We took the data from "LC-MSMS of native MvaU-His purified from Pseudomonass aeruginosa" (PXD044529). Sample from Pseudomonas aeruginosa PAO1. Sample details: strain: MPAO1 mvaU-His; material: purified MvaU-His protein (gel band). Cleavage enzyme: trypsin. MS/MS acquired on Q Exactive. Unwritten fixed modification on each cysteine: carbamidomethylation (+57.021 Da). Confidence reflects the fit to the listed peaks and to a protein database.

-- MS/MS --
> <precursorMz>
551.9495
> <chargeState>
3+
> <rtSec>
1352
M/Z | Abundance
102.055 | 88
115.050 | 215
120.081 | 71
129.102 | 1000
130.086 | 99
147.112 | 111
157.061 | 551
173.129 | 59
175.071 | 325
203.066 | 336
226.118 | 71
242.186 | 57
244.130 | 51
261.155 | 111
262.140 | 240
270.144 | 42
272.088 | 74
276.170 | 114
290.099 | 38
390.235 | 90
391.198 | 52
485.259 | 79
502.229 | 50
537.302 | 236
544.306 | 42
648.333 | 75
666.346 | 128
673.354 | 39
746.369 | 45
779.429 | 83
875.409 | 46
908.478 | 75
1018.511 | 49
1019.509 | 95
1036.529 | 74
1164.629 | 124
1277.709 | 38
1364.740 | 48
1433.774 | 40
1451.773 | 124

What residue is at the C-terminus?
Lysine (K).

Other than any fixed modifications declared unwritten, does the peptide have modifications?
Nope.

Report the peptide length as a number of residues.
It has 14 residues.

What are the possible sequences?
SDSSLKQELEFKDK
Confidence: near certain, 99%
Next best: none

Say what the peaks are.
immonium E at 102.055, immonium F at 120.081, y1-H2O at 129.102, y1-NH3 at 130.086, y1 at 147.112, a2 at 175.071, b2 at 203.066, int(LK) at 242.186, y2-H2O at 244.130, y2 at 262.140, b3-H2O at 272.088, int(FK) at 276.170, b3 at 290.099, y3 at 390.235, int(FKD) at 391.198, y4 at 537.302, y5-H2O at 648.333, y5 at 666.346, b7 at 746.369, y6 at 779.429, b8 at 875.409, y7 at 908.478, y8-H2O at 1018.511, y8-NH3 at 1019.509, y8 at 1036.529, y9 at 1164.629, y10 at 1277.709, y11 at 1364.740, y12-H2O at 1433.774, y12 at 1451.773

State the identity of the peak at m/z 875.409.
It is b8 at m/z 875.409: the first 8 residues (SDSSLKQE), charge 1+.